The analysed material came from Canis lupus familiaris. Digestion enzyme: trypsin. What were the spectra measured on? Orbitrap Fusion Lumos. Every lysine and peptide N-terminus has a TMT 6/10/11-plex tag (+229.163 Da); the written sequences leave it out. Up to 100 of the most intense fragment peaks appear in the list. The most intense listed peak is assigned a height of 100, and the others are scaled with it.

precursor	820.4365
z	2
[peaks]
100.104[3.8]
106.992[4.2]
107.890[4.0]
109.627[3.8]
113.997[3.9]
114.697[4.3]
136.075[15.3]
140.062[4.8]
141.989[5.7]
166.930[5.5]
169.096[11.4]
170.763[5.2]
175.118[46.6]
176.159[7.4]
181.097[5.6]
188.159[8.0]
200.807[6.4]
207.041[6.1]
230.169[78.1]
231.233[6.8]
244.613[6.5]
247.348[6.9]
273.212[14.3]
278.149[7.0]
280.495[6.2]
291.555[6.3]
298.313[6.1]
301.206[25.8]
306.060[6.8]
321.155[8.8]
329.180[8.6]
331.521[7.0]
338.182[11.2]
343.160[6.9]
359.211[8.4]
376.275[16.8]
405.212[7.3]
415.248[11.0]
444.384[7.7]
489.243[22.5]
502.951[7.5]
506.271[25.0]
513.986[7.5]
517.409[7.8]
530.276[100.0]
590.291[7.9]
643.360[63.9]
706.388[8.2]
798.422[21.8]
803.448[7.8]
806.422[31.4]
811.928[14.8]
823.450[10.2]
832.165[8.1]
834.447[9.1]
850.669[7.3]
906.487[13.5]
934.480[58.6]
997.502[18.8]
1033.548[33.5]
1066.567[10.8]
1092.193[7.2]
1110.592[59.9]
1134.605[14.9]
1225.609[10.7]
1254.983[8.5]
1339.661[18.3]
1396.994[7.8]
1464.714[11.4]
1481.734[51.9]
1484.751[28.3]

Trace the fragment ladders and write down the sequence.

Given a precursor m/z of 820.4365 and a charge of 2+, the neutral mass equals 1638.858 Da.

y series | from C-terminus | start H2O + H+ (19.018):
y1 175.118: +156.100 = R
y2 338.182: +163.064 = Y
y4 506.271: +168.089 = a gap consistent with A + P
y6 706.388: +200.117 = a gap consistent with L/I + S, or T + V
y7 834.447: +128.059 = Q
y8 997.502: +163.055 = Y
y9 1110.592: +113.090 = L/I
y10 1225.609: +115.017 = D
y11 1339.661: +114.052 = N
How far from the last y ion to MH+? 300.20 = A with the terminal +229.16

b ions: N-terminus first, starting mass one proton (1.007):
b1 301.206: +300.199 = A with the terminal +229.16
b2 415.248: +114.042 = N
b3 530.276: +115.028 = D
b4 643.360: +113.084 = L/I
b5 806.422: +163.062 = Y
b6 934.480: +128.058 = Q
b7 1033.548: +99.068 = V
b8 1134.605: +101.057 = T

Partial sequence: ANDLYQVT<gap 168.089>YR. Each L may be isoleucine.

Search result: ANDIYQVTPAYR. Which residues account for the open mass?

The gap of 168.089 is PA, calculated 168.090.
Calculated mass 1638.857 Da; observed 1638.858 Da.

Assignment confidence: very strong
Fragment ions: y1 175.118, y2 338.182, y4 506.271, y6 706.388, y7 834.447, y8 997.502, y9 1110.592, y10 1225.609, y11 1339.661, b1 301.206, b2 415.248, b3 530.276, b4 643.360, b5 806.422, b6 934.480, b7 1033.548, b8 1134.605, y2-NH3 321.155, y4-NH3 489.243, y5-NH3 590.291, a1 273.212, a6 906.487, parent-NH3++ 811.928, int PA 169.096, int QVT 329.180, int NDI 343.160, int IYQ 405.212, Imm-Y 136.075, whole tag 230.169